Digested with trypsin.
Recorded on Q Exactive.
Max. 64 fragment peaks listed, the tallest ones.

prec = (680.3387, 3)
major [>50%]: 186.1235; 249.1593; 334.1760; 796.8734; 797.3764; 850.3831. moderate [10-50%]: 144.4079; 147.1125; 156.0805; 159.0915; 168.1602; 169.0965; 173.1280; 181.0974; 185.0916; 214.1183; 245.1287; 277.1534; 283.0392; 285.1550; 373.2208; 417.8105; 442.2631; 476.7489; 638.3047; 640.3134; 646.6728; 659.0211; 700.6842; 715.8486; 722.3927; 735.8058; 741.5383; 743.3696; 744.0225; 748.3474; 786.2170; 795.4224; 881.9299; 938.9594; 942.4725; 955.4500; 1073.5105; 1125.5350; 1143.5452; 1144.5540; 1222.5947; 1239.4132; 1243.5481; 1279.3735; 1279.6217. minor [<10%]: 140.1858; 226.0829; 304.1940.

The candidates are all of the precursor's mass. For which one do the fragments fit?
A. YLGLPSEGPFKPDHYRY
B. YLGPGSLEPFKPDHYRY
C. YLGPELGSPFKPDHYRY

A - YLGLPSEGPFKPDHYRY. The b and y ions that match come to 11 for A, 7 for B and 7 for C.

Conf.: 0.99
Assignments: 850.38 y6, 249.16 a2, 797.38 y13^2+i, 796.87 y13^2, 334.18 b3, 638.30 y4, 277.15 b2, 1279.62 y10, 640.31 y10^2, 881.93 y15^2, 185.09 internal PS, 1125.54 y8, 1222.59 y9, 373.22 internal PFK, 748.35 y12^2, 245.13 internal PF